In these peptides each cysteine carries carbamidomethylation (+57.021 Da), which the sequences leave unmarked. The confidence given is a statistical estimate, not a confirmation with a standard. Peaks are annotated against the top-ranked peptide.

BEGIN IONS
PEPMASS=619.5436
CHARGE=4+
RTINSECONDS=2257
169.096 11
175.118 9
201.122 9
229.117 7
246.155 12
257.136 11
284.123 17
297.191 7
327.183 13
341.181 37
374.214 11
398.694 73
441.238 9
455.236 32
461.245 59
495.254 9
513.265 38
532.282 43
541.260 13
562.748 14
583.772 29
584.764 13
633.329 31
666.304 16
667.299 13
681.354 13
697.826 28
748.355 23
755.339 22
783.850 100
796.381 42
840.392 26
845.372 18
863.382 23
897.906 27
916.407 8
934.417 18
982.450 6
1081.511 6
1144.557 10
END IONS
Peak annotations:
m/z 783.850: y15^2
m/z 398.694: b8^2
m/z 461.245: y4
m/z 532.282: y5
m/z 796.381: b8
m/z 513.265: b5
m/z 341.181: b7^2
m/z 455.236: b9^2
m/z 633.329: y6
m/z 697.826: y13^2
m/z 897.906: y17^2
m/z 840.392: y16^2
m/z 863.382: y8
m/z 748.355: y7
m/z 755.339: y14^2
m/z 845.372: y8-H2O
m/z 934.417: y9
m/z 284.123: internal-DPA
m/z 666.304: b13^2
m/z 541.260: b11^2
m/z 681.354: b7
m/z 246.155: y2
m/z 257.136: b5^2
m/z 374.214: y3
m/z 169.096: b2
m/z 1144.557: y11
m/z 175.118: y1
m/z 201.122: internal-DL-CO
m/z 495.254: b5-H2O
m/z 916.407: y9-H2O
m/z 229.117: internal-DL
m/z 297.191: b3
m/z 1081.511: b11
Candidate: PAKTDPADLGDVEPLADDTASQAR, carrying a sodium ion in place of a proton (+21.982 Da) at an undetermined site
Assignment confidence: 0.90
Taxon: Mycolicibacterium smegmatis | Precursor neutral mass: 2474.145 Da

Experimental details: The sample analysed here came from Mycolicibacterium smegmatis. Sample conditions: material: cells; genotype: CarD-FLAG; treatment: anhydrotetracycline induction; dose: 1 ng/mL anhydrotetracycline; time: exponential phase (6 h); medium: Middlebrook 7H9 with 0.2% glycerol and 0.05% Tween 80; extract: anti-FLAG immunoprecipitation eluate. The protease here was trypsin. Peptides were fragmented with HCD and the spectra were recorded on Orbitrap Fusion Lumos.